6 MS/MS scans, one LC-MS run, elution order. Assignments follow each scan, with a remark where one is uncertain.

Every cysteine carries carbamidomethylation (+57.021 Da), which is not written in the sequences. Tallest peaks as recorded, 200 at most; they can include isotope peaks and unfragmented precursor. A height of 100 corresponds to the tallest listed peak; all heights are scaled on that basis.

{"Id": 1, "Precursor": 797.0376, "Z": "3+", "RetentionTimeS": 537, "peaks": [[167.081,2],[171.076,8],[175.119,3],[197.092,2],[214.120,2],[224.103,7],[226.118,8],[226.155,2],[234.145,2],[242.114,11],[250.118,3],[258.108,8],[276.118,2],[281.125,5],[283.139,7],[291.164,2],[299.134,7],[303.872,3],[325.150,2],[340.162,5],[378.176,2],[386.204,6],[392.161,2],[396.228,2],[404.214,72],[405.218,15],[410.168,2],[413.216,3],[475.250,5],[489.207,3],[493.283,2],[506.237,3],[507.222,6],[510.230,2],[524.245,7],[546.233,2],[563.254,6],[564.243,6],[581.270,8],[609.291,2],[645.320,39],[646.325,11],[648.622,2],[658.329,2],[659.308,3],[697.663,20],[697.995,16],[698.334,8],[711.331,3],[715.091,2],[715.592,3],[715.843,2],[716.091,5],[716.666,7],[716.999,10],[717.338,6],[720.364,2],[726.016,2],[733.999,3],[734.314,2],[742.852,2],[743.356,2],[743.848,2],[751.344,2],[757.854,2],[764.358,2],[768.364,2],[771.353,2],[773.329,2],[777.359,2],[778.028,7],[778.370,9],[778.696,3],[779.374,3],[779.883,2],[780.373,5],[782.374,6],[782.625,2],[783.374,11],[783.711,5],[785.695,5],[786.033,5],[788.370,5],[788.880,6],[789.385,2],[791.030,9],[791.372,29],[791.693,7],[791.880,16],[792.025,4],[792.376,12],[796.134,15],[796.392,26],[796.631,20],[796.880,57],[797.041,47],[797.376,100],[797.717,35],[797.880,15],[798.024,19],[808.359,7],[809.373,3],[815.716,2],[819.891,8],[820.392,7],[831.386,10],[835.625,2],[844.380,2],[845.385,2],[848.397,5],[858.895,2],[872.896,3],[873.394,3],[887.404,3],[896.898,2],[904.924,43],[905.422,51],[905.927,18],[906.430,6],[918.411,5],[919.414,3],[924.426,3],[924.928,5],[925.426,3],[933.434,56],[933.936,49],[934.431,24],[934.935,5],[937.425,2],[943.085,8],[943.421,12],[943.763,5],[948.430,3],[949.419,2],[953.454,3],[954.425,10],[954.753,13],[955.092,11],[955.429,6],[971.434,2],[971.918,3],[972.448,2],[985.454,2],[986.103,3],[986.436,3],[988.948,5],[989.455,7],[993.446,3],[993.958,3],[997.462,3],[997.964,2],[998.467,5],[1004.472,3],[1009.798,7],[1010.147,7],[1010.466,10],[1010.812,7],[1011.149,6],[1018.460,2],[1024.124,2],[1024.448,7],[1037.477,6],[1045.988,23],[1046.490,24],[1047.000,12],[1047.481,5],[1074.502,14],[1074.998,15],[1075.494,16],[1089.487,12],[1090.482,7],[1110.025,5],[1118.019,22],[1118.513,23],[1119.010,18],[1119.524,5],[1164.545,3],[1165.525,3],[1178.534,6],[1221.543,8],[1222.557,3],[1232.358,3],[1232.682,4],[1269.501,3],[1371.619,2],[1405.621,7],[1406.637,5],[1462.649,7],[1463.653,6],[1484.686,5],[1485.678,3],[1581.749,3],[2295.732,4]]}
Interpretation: GPSGPQGP[+15.9949]GGPP[+15.9949]GPKGNSGEP[+15.9949]GAP[+15.9949]GSK
Posterior probability: 0.70
Lower-ranked matches: something else (0.30)
Fragment assignments: 171.076 GP[+15.9949] internal | 214.120 a3 | 224.103 b3-H2O | 226.118 PQ internal | 226.155 PK internal | 234.145 y2 | 242.114 b3 | 258.108 P[+15.9949]GS internal | 281.125 b4-H2O | 283.139 GPQ internal | 291.164 y3 | 299.134 b4 | 325.150 P[+15.9949]GGP internal | 340.162 GPQG internal | 378.176 b5-H2O | 386.204 y4-H2O | 404.214 y4 | 405.218 y4 isotope | 475.250 y5 | 506.237 b6-H2O | 507.222 b6-NH3 | 510.230 PQGP[+15.9949]GG internal | 524.245 b6 | 563.254 b7-H2O | 564.243 b7-NH3 | 581.270 b7 | 609.291 y13++ | 645.320 y7 | 646.325 y7 isotope | 716.666 y24+++ | 716.999 y24+++ isotope | 717.338 y24+++ 2nd isotope | 734.314 b9-NH3 | 742.852 y16++ | 743.356 y16++ isotope | 751.344 b9 | 771.353 b18-NH3++ | 778.028 y26+++ | 782.374 y17-H2O++ | 791.030 prec-H2O+++ | 791.372 y17++ | 791.880 y17++ isotope | 792.376 y17++ 2nd isotope | 797.041 prec+++ | 797.376 prec+++ isotope | 797.717 prec+++ 2nd isotope | 808.359 b10 | 819.891 y18++ | 820.392 y18++ isotope | 831.386 y9 | 848.397 y19++ | 872.896 b20++ | 873.394 b20++ isotope | 887.404 b11-H2O | 904.924 y20++ | 905.422 y20++ isotope | 905.927 y20++ 2nd isotope | 906.430 y20++ 3rd isotope | 918.411 y10 | 919.414 y10 isotope | 924.426 y21-H2O++ | 924.928 y21-NH3++ | 925.426 y21-NH3++ isotope | 933.434 y21++ | 933.936 y21++ isotope | 934.431 y21++ 2nd isotope | 934.935 y21++ 3rd isotope | 949.419 b22-NH3++ | 988.948 y22-NH3++ | 989.455 y22-NH3++ isotope | 993.446 b23++ | 997.462 y22++ | 997.964 y22++ isotope | 998.467 y22++ 2nd isotope | 1018.460 b12 | 1037.477 y23-NH3++ | 1045.988 y23++ | 1046.490 y23++ isotope | 1047.000 y23++ 2nd isotope | 1074.502 y24++ | 1074.998 y24++ isotope | 1075.494 y24++ 2nd isotope | 1089.487 y12 | 1090.482 y12 isotope | 1118.019 y25++ | 1118.513 y25++ isotope | 1119.010 y25++ 2nd isotope | 1484.686 y16 | 1485.678 y16 isotope | 1581.749 y17

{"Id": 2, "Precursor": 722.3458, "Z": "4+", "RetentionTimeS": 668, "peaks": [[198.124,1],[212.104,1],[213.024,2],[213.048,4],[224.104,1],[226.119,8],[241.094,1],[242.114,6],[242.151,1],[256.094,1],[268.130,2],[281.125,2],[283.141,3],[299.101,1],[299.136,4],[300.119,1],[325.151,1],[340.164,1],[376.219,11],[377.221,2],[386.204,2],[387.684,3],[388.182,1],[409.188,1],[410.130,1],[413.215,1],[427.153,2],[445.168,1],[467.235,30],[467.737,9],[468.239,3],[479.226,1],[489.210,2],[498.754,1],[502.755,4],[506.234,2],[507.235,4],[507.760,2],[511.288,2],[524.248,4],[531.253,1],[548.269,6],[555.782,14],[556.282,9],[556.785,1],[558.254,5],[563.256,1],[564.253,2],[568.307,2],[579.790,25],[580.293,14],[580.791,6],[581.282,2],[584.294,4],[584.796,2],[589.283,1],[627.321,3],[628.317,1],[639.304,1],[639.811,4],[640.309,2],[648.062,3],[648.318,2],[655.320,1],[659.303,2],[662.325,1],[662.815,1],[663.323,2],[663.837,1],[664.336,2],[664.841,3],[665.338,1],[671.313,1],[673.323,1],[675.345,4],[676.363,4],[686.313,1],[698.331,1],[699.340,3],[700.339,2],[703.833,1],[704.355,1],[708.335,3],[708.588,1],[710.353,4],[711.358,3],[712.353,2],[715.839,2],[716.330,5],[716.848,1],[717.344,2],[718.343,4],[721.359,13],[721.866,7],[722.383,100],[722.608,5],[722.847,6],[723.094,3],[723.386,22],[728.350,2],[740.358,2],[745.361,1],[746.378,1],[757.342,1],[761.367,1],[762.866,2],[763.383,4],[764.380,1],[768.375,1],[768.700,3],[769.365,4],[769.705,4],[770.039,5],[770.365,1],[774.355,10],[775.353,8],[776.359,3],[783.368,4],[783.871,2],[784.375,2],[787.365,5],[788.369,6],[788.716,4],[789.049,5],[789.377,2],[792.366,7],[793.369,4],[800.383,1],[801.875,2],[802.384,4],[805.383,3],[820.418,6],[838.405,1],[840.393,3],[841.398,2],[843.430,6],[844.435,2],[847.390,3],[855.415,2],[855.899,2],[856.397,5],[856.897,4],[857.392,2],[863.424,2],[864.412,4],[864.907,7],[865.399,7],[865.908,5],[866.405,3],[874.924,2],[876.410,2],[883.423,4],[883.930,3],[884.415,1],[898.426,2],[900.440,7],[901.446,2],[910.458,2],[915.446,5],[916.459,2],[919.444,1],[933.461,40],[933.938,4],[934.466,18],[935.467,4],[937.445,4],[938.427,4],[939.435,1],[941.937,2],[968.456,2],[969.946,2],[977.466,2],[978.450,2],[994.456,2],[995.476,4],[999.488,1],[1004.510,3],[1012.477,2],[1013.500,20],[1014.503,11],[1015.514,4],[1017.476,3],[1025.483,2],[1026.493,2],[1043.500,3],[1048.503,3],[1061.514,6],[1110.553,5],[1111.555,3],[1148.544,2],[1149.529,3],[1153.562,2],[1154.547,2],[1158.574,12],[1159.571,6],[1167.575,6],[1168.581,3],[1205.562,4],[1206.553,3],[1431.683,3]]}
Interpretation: GPSGPQGPGGPP[+15.9949]GPKGNSGEPGAP[+15.9949]GSKGDTGAK
Posterior probability: 0.50
Lower-ranked matches: GPSGPQGPGGPPGP[+15.9949]KGNSGEPGAP[+15.9949]GSKGDTGAK (0.20); something else (0.30)
Positional isomers that this scan does not fully resolve.
Fragment assignments for the leading candidate: 198.124 PQ-CO internal | 212.104 GPG internal | 224.104 b3-H2O | 226.119 PQ internal | 242.114 b3 | 268.130 GPP[+15.9949] internal | 281.125 b4-H2O | 283.141 GPQ internal | 299.136 b4 | 325.151 GGPP[+15.9949] internal | 340.164 GPQG internal | 376.219 y4 | 377.221 y4 isotope | 386.204 P[+15.9949]GSK internal | 388.182 SKGD internal | 467.235 y10++ | 467.737 y10++ isotope | 468.239 y10++ 2nd isotope | 479.226 PGGPP[+15.9949]G internal | 502.755 y11++ | 506.234 b6-H2O | 524.248 b6 | 548.269 y6 | 558.254 P[+15.9949]GSKGD internal | 563.256 b7-H2O | 564.253 b7-NH3 | 579.790 y13++ | 580.293 y13++ isotope | 580.791 y13++ 2nd isotope | 662.325 b16-H2O++ | 662.815 b16-NH3++ | 663.323 b16-NH3++ isotope | 676.363 y7 | 716.330 y16++ | 717.344 b9-H2O | 728.350 b17++ | 746.378 y8-NH3 | 762.866 b18-H2O++ | 763.383 y8 | 764.380 y8 isotope | 769.365 y26+++ | 769.705 y26+++ isotope | 770.039 y26+++ 2nd isotope | 774.355 b10-H2O | 775.353 b10-H2O isotope | 776.359 b10-H2O 2nd isotope | 788.369 y27+++ | 792.366 b10 | 793.369 b10 isotope | 800.383 b19++ | 801.875 y18++ | 802.384 y18++ isotope | 820.418 y9 | 855.899 b20-H2O++ | 856.397 b20-NH3++ | 856.897 b20-NH3++ isotope | 857.392 b20-NH3++ 2nd isotope | 863.424 y29+++ | 864.907 b20++ | 915.446 y10-H2O | 933.461 y10 | 933.938 y21-H2O++ | 934.466 y10 isotope | 935.467 y10 2nd isotope | 941.937 b22++ | 968.456 b23-H2O++ | 977.466 b23++ | 999.488 y22++ | 1004.510 y11 | 1025.483 b24-NH3++ | 1043.500 y12-H2O | 1061.514 y12 | 1153.562 y26++ | 1158.574 y13 | 1159.571 y13 isotope | 1431.683 y16

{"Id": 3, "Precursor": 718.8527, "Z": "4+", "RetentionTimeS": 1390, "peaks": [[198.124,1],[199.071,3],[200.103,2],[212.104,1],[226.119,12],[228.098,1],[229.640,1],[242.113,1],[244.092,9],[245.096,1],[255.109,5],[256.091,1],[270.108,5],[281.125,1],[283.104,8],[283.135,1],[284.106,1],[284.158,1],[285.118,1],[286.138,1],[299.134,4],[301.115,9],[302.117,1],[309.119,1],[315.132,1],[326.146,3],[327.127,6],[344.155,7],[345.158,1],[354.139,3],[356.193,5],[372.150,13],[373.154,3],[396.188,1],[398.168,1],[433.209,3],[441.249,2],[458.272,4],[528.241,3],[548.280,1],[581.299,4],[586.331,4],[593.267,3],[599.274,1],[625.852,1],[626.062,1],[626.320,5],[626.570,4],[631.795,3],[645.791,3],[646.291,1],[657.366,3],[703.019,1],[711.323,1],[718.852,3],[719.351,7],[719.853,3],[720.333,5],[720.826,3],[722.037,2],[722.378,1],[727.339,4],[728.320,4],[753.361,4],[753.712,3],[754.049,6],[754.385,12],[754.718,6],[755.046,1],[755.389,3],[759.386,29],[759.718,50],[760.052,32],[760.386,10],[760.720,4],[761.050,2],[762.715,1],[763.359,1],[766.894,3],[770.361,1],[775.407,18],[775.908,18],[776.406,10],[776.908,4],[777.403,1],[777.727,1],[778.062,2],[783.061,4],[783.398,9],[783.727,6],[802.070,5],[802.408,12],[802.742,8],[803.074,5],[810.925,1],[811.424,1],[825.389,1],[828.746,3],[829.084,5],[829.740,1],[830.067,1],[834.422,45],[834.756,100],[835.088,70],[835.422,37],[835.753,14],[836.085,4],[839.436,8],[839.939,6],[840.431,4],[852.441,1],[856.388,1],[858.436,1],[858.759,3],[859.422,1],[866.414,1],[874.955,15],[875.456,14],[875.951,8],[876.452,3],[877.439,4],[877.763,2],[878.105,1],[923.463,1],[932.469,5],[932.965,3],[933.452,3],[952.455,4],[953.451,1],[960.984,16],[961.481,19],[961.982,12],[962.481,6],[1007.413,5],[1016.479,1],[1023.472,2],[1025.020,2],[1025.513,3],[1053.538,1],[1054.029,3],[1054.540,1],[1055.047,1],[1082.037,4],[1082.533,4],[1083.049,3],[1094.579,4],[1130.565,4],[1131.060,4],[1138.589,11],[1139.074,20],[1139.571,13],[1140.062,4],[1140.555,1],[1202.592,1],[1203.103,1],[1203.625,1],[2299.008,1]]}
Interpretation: GDAGAPGAP[+15.9949]GGKGDAGAP[+15.9949]GERGPP[+15.9949]GLAGAP[+15.9949]GLR
Posterior probability: 0.50
Lower-ranked matches: GDAGAP[+15.9949]GAPGGKGDAGAP[+15.9949]GERGPP[+15.9949]GLAGAP[+15.9949]GLR (0.20); something else (0.30)
Positional isomers that this scan does not fully resolve.
Fragment assignments for the leading candidate: 200.103 AGA internal | 226.119 GAP internal | 228.098 P[+15.9949]GG internal | 229.640 y4++ | 242.113 GAP[+15.9949] internal | 244.092 b3 | 245.096 b3 isotope | 283.104 b4-H2O | 284.106 b4-H2O isotope | 299.134 GAP[+15.9949]G internal | 301.115 b4 | 302.117 b4 isotope | 315.132 DAGA internal | 344.155 a5 | 345.158 a5 isotope | 354.139 b5-H2O | 356.193 P[+15.9949]GGK internal | 372.150 b5 | 373.154 b5 isotope | 396.188 PGAP[+15.9949]G internal | 441.249 y4-NH3 | 458.272 y4 | 528.241 P[+15.9949]GGKGD internal | 586.331 y6 | 625.852 y13++ | 657.366 y7 | 718.852 prec++++ | 759.386 y25+++ | 759.718 y25+++ isotope | 760.052 y25+++ 2nd isotope | 760.386 y25+++ 3rd isotope | 766.894 y16-NH3++ | 775.407 y16++ | 775.908 y16++ isotope | 776.406 y16++ 2nd isotope | 776.908 y16++ 3rd isotope | 783.061 y26+++ | 783.398 y26+++ isotope | 783.727 y26+++ 2nd isotope | 802.070 y27+++ | 802.408 y17-NH3++ | 810.925 y17++ | 811.424 y17++ isotope | 834.422 y28+++ | 834.756 y28+++ isotope | 835.088 y28+++ 2nd isotope | 835.422 y28+++ 3rd isotope | 839.436 y18++ | 839.939 y18++ isotope | 874.955 y19++ | 875.456 y19++ isotope | 875.951 y19++ 2nd isotope | 876.452 y19++ 3rd isotope | 923.463 y20-H2O++ | 932.469 y20++ | 932.965 y20++ isotope | 952.455 b12 | 953.451 b12 isotope | 960.984 y21++ | 961.481 y21++ isotope | 961.982 y21++ 2nd isotope | 962.481 y21++ 3rd isotope | 1023.472 b24++ | 1025.020 y22++ | 1025.513 y22++ isotope | 1053.538 y23++ | 1082.037 y24++ | 1082.533 y24++ isotope | 1202.592 y27++ | 1203.103 y27++ isotope

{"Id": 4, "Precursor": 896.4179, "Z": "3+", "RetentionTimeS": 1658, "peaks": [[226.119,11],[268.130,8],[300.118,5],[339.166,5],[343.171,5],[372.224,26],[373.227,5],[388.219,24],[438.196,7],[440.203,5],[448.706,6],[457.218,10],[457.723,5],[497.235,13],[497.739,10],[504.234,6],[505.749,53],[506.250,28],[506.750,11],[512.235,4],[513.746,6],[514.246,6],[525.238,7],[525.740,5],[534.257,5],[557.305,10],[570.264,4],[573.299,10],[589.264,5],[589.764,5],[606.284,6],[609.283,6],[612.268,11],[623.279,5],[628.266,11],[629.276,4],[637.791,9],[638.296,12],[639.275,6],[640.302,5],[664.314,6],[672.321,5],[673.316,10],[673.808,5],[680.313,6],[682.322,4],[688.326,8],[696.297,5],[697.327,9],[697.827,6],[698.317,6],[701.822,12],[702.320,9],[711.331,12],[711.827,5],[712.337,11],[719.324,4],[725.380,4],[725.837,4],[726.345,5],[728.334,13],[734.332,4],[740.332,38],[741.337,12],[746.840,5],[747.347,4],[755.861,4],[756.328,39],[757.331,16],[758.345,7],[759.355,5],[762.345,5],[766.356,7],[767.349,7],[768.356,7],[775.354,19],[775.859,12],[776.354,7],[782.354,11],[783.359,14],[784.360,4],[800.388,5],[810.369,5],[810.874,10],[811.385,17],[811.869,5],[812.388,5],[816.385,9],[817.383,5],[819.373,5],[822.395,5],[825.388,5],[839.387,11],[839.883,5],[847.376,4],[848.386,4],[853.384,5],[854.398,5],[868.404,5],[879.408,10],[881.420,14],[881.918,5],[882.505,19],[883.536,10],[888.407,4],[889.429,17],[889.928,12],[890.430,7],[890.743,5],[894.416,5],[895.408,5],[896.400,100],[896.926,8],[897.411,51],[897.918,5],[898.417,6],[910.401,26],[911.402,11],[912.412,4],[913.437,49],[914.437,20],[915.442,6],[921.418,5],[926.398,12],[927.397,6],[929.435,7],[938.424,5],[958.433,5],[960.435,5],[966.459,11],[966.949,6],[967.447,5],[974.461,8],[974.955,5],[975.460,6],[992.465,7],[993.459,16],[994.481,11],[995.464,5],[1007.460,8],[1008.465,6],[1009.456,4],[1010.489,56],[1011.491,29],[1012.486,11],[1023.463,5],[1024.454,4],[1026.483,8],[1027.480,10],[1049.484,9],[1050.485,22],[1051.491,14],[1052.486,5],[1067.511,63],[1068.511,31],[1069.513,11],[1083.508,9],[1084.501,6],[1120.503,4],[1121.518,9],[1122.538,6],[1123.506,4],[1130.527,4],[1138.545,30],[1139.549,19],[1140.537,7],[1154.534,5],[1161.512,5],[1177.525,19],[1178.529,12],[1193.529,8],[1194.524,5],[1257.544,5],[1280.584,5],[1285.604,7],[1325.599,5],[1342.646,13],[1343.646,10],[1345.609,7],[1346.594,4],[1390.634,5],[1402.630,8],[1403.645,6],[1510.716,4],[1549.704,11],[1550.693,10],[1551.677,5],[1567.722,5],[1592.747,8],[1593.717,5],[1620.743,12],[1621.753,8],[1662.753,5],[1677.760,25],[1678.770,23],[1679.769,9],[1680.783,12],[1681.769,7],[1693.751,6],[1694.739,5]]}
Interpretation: GAPGDRGEP[+15.9949]GPP[+15.9949]GPAGFAGPPGADGQP[+15.9949]GAK
Posterior probability: 0.55
Lower-ranked matches: GAP[+15.9949]GDRGEPGPP[+15.9949]GPAGFAGPPGADGQP[+15.9949]GAK (0.10); something else (0.35)
Positional isomers that this scan does not fully resolve.
Fragment assignments for the leading candidate: 226.119 b3 | 268.130 P[+15.9949]GP internal | 300.118 GEP[+15.9949] internal | 339.166 P[+15.9949]GPA internal | 343.171 RGE internal | 388.219 y4 | 438.196 P[+15.9949]GPP[+15.9949]G internal | 448.706 y10-NH3++ | 457.218 y10++ | 457.723 y10++ isotope | 497.235 y11-NH3++ | 497.739 y11-NH3++ isotope | 504.234 b11++ | 505.749 y11++ | 506.250 y11++ isotope | 506.750 y11++ 2nd isotope | 534.257 y12++ | 573.299 y6 | 589.264 b13++ | 589.764 b13++ isotope | 637.791 b14++ | 638.296 b14++ isotope | 673.316 b15++ | 688.326 y7 | 701.822 b16++ | 702.320 b16++ isotope | 712.337 a8 | 740.332 b8 | 741.337 b8 isotope | 755.861 y17++ | 766.356 b17-H2O++ | 775.354 b17++ | 775.859 b17++ isotope | 776.354 b17++ 2nd isotope | 810.874 b18++ | 816.385 y9 | 817.383 y9 isotope | 825.388 a9 | 839.387 b19++ | 839.883 b19++ isotope | 853.384 b9 | 889.429 y20++ | 889.928 y20++ isotope | 890.430 y20++ 2nd isotope | 890.743 prec-NH3+++ | 910.401 b10 | 911.402 b10 isotope | 912.412 b10 2nd isotope | 913.437 y10 | 914.437 y10 isotope | 915.442 y10 2nd isotope | 974.461 y22++ | 974.955 y22++ isotope | 975.460 y22++ 2nd isotope | 993.459 y11-NH3 | 1007.460 b11 | 1008.465 b11 isotope | 1010.489 y11 | 1011.491 y11 isotope | 1012.486 y11 2nd isotope | 1050.485 y12-NH3 | 1051.491 y12-NH3 isotope | 1052.486 y12-NH3 2nd isotope | 1067.511 y12 | 1068.511 y12 isotope | 1069.513 y12 2nd isotope | 1120.503 b12 | 1121.518 y13-NH3 | 1138.545 y13 | 1139.549 y13 isotope | 1177.525 b13 | 1178.529 b13 isotope | 1257.544 b14-NH3 | 1285.604 y14 | 1325.599 y15-NH3 | 1342.646 y15 | 1343.646 y15 isotope | 1345.609 b15 | 1402.630 b16 | 1403.645 b16 isotope | 1510.716 y17 | 1549.704 b17 | 1592.747 a18 | 1620.743 b18 | 1621.753 b18 isotope | 1677.760 b19 | 1678.770 b19 isotope | 1679.769 b19 2nd isotope | 1680.783 y19

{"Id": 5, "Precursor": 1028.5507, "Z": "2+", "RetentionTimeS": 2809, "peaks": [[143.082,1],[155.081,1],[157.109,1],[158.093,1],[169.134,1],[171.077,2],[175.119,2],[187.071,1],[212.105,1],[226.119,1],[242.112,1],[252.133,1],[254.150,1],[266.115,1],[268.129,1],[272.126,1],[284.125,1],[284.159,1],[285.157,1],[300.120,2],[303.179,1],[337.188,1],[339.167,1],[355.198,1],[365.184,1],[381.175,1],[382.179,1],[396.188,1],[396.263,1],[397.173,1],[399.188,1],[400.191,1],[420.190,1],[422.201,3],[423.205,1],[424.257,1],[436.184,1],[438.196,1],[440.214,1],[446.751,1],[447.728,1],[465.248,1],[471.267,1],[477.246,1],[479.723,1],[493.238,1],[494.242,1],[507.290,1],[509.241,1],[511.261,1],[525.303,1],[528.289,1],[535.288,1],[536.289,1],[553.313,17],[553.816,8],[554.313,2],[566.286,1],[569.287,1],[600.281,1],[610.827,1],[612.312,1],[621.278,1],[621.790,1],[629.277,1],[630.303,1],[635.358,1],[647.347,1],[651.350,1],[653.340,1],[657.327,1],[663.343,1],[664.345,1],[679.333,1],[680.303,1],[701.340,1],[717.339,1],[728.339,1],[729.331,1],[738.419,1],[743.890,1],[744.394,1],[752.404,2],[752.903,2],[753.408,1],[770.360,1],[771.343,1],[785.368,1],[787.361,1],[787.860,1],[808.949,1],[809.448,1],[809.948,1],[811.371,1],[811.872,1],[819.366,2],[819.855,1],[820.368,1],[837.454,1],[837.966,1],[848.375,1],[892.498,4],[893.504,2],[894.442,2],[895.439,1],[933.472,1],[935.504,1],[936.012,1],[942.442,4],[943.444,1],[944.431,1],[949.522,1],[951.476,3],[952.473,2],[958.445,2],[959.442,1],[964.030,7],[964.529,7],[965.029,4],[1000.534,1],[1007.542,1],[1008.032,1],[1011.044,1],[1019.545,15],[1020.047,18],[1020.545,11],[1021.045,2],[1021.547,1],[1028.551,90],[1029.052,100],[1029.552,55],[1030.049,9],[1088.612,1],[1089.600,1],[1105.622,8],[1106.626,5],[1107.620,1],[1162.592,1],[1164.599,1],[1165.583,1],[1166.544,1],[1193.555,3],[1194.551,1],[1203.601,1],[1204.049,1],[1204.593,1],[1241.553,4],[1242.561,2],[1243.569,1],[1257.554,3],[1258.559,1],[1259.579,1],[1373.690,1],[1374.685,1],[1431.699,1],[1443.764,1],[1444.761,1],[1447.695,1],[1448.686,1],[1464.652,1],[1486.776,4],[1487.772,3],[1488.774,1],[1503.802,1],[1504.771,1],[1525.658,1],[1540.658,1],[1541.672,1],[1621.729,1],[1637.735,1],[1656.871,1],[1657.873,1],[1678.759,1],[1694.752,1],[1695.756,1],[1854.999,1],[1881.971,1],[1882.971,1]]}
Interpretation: unassigned

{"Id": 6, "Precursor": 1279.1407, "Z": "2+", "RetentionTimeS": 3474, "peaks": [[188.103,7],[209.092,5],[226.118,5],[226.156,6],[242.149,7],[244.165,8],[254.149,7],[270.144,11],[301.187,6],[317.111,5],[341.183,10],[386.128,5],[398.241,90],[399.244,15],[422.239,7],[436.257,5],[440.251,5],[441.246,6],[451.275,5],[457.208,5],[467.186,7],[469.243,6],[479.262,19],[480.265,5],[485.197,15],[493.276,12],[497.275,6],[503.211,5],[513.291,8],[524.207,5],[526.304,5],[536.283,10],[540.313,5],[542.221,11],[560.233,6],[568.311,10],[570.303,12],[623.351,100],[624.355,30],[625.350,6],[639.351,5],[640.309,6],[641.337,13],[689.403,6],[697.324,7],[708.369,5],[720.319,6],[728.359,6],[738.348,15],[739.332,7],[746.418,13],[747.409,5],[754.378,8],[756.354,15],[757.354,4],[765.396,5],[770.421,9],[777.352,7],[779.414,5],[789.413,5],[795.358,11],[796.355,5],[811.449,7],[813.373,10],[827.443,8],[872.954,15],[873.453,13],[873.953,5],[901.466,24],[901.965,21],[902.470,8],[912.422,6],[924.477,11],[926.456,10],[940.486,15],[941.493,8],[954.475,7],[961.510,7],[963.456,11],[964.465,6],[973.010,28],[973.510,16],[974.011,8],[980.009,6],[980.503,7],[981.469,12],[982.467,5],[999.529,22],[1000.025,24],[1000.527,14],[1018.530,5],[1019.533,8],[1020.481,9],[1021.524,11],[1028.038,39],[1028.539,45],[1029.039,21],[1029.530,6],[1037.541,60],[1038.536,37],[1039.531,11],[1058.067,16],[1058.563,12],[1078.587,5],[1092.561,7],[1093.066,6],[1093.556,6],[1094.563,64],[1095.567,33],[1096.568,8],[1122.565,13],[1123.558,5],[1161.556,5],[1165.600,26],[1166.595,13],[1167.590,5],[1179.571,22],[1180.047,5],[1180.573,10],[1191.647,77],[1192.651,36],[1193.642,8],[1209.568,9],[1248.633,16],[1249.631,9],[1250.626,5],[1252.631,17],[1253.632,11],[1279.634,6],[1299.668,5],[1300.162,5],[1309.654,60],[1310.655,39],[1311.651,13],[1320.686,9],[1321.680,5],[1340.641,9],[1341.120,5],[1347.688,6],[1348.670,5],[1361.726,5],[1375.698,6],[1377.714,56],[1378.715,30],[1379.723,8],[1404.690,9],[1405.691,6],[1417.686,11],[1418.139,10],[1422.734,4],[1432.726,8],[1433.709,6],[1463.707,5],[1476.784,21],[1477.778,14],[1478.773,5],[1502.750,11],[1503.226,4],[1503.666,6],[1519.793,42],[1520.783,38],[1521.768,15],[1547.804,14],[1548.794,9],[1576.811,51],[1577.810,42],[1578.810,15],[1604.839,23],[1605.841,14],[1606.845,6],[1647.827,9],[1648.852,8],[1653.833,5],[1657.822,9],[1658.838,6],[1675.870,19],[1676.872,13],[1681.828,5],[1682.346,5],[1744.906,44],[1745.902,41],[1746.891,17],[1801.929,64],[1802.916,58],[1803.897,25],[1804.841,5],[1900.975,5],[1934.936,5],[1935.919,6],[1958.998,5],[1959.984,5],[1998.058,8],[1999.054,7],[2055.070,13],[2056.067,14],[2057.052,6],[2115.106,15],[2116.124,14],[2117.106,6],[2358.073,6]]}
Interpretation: GSDGSVGPVGPAGPIGSAGPP[+15.9949]GFPGAPGPK
Posterior probability: 0.75
Lower-ranked matches: something else (0.25)
Fragment assignments: 226.118 GPA internal | 226.156 y2-H2O | 244.165 y2 | 254.149 VGP internal | 301.187 y3 | 317.111 b4 | 341.183 SVGP internal | 386.128 b5-H2O | 398.241 y4 | 399.244 y4 isotope | 422.239 PVGPA internal | 436.257 PAGPI internal | 479.262 PVGPAG internal | 480.265 PVGPAG internal isotope | 485.197 b6-H2O | 493.276 PAGPIG internal | 503.211 b6 | 526.304 y6 | 542.221 b7-H2O | 560.233 b7 | 623.351 y7 | 624.355 y7 isotope | 728.359 a9 | 738.348 b9-H2O | 756.354 b9 | 757.354 b9 isotope | 770.421 y8 | 795.358 b10-H2O | 796.355 b10-H2O isotope | 813.373 b10 | 827.443 y9 | 872.954 y20++ | 873.453 y20++ isotope | 873.953 y20++ 2nd isotope | 901.466 y21++ | 901.965 y21++ isotope | 902.470 y21++ 2nd isotope | 940.486 y10 | 941.493 y10 isotope | 963.456 b12-H2O | 964.465 b12-H2O isotope | 981.469 b12 | 982.467 b12 isotope | 999.529 y23++ | 1000.025 y23++ isotope | 1000.527 y23++ 2nd isotope | 1019.533 y24-NH3++ | 1020.481 b13-H2O | 1028.038 y24++ | 1028.539 y24++ isotope | 1029.039 y24++ 2nd isotope | 1037.541 y11 | 1038.536 y11 isotope | 1039.531 y11 2nd isotope | 1094.563 y12 | 1095.567 y12 isotope | 1096.568 y12 2nd isotope | 1165.600 y13 | 1166.595 y13 isotope | 1167.590 y13 2nd isotope | 1248.633 b15 | 1249.631 b15 isotope | 1250.626 b15 2nd isotope | 1252.631 y14 | 1253.632 y14 isotope | 1309.654 y15 | 1310.655 y15 isotope | 1311.651 y15 2nd isotope | 1422.734 y16 | 1463.707 b18 | 1519.793 y17 | 1576.811 y18 | 1577.810 y18 isotope | 1578.810 y18 2nd isotope | 1744.906 y20 | 1745.902 y20 isotope | 1746.891 y20 2nd isotope | 1801.929 y21 | 1934.936 b23 | 1998.058 y23 | 1999.054 y23 isotope | 2055.070 y24 | 2056.067 y24 isotope

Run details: Sample source (organism): Homo sapiens. Conditions of this sample: material: dermis (de-epithelialized skin); extract: 4 M guanidine hydrochloride (integral ECM fraction). Cleavage enzyme: trypsin. The spectra were recorded on Q Exactive.